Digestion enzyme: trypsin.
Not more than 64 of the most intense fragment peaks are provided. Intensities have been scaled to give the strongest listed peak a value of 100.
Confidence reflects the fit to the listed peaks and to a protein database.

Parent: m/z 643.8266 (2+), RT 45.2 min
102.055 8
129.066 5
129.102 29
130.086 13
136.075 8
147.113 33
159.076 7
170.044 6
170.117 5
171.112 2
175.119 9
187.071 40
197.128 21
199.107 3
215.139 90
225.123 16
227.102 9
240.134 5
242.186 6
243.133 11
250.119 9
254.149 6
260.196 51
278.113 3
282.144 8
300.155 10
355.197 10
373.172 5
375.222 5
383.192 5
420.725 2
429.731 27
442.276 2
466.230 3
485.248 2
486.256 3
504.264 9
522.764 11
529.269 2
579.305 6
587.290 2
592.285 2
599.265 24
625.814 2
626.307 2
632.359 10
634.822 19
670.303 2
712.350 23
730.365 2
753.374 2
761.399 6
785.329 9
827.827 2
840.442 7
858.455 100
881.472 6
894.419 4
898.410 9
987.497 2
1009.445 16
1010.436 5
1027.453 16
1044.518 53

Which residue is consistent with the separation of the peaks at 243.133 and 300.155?
gap=57.022; residue=glycine (G); residue mass=57.021

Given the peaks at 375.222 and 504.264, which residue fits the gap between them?
Between the peaks lies a gap of 129.042, matching glutamate (E), for which the residue mass is 129.043.

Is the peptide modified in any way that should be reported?
No, nothing to report.

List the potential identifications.
  EIGEPEKEDLK	0.99

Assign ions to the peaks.
y1 (147.113); y2 (260.196); y3 (375.222); y4 (504.264); y5 (632.359); y6 (761.399); y7 (858.455); y7(2+) (429.731); y8 (987.497); y9 (1044.518); y9(2+) (522.764); y10(2+) (579.305); b2 (243.133); b3 (300.155); b9 (1027.453); y1-H2O (129.102); y1-NH3 (130.086); y2-H2O (242.186); y4-H2O (486.256); y7-H2O (840.442); y7-H2O(2+) (420.725); y8-H2O(2+) (485.248); b2-H2O (225.123); b3-H2O (282.144); b7-H2O(2+) (383.192); b8-H2O (894.419); b9-H2O (1009.445); b9-NH3 (1010.436); a1 (102.055); a2 (215.139); p-H2O(2+) (634.822); internal GE-CO (159.076); internal IG (171.112); internal GE (187.071); internal EP-CO (199.107); internal EP (227.102); internal PEK (355.197); internal KED (373.172); internal PEKED (599.265); internal PEKEDL (712.350)